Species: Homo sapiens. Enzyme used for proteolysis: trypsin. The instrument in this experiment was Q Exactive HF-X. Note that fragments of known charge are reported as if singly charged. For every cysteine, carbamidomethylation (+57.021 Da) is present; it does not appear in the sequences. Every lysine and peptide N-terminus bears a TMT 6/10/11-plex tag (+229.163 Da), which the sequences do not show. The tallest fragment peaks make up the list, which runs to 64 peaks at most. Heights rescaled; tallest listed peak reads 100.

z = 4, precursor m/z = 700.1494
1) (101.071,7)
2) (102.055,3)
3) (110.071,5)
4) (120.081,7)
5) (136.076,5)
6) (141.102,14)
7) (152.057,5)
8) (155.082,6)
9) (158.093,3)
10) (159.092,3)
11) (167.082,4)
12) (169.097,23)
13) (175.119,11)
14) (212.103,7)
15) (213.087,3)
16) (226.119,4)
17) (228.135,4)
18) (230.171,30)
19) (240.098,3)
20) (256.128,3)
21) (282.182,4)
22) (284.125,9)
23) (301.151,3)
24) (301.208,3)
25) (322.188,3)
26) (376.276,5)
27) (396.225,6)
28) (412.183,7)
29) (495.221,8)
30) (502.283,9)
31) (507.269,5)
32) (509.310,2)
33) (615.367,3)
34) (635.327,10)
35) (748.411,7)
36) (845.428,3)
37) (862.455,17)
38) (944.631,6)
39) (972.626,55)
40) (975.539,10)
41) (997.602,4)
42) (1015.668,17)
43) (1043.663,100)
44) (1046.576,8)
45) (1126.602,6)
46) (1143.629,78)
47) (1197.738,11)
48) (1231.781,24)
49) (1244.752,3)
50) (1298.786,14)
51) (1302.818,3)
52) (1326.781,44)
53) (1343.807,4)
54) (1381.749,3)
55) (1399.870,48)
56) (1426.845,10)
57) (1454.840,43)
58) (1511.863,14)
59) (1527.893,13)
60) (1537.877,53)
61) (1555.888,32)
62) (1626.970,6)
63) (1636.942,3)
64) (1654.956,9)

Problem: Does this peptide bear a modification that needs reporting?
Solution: Modifications to report: none.

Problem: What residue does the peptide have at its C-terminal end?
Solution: Arginine, symbol R.

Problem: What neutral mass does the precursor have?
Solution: 2796.568 Da, where the mass equals 4 times (m/z − 1.00728).

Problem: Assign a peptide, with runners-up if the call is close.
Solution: ASNIKAPGEQTVPALNLQNAFR
Estimated probability: 99%

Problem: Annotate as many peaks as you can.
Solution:
* 101.071 = immonium Q
* 102.055 = immonium E
* 120.081 = immonium F
* 141.102 = internal AP-CO
* 155.082 = internal PG
* 158.093 = y1-NH3
* 169.097 = internal AP
* 175.119 = y1
* 226.119 = internal APG
* 228.135 = internal NI
* 230.171 = tag ion
* 282.182 = internal PAL
* 284.125 = internal PGE
* 301.208 = b1
* 322.188 = y2
* 396.225 = internal PALN
* 412.183 = internal PGEQ
* 502.283 = b3
* 507.269 = y4
* 509.310 = internal PALNL
* 615.367 = b4
* 635.327 = y5
* 748.411 = y6
* 845.428 = y7-NH3
* 862.455 = y7
* 944.631 = a5
* 972.626 = b5
* 975.539 = y8
* 1015.668 = a6
* 1043.663 = b6
* 1046.576 = y9
* 1126.602 = y10-NH3
* 1143.629 = y10
* 1197.738 = b8
* 1298.786 = a9
* 1326.781 = b9
* 1426.845 = a10
* 1454.840 = b10
* 1527.893 = a11
* 1537.877 = b11-H2O
* 1555.888 = b11
* 1626.970 = a12
* 1636.942 = b12-H2O
* 1654.956 = b12